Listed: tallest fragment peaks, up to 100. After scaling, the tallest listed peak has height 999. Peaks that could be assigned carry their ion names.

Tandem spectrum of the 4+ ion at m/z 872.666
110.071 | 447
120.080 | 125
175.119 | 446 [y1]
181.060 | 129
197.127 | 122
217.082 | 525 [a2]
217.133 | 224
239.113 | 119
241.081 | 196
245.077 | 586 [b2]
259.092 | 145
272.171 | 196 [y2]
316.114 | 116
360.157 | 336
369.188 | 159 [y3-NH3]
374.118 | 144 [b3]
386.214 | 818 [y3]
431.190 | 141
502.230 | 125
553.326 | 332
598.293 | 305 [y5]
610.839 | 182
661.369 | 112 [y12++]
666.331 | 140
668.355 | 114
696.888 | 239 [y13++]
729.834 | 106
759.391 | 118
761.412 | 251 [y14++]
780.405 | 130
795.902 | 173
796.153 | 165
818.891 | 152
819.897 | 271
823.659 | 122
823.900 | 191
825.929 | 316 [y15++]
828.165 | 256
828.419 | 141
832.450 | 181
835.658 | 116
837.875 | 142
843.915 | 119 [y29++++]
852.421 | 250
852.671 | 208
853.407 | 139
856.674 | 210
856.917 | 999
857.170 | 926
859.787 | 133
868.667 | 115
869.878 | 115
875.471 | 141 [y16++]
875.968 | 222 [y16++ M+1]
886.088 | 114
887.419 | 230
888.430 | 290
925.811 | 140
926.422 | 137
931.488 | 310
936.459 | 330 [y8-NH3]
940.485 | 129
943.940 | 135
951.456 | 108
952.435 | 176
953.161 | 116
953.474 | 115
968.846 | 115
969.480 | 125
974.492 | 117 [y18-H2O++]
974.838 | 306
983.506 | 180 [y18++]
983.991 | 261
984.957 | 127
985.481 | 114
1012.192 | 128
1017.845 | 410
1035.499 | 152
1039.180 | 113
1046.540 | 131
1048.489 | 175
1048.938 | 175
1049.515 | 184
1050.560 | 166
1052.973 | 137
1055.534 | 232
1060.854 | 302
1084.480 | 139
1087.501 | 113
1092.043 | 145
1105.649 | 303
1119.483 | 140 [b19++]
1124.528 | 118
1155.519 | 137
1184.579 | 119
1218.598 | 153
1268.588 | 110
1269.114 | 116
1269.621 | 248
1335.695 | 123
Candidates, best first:
  DEEEESQM[+15.9949]K[+28.0313]K[+28.0313]SESEVEEAAAIIAQRPDNPR: unlikely, 35%
Measured neutral mass: 3486.635 Da

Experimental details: Source species: Mus musculus. Experimental condition: strain: C57BL/6; material: primary cortical neurons (embryonic, 7 days in vitro); medium: neurobasal medium with B27; extract: N-terminal peptide enrichment (TAILS); fraction: fraction 2. Digestion of the proteins employed trypsin. The mass spectrometer used was LTQ Orbitrap, with HCD as the fragmentation method.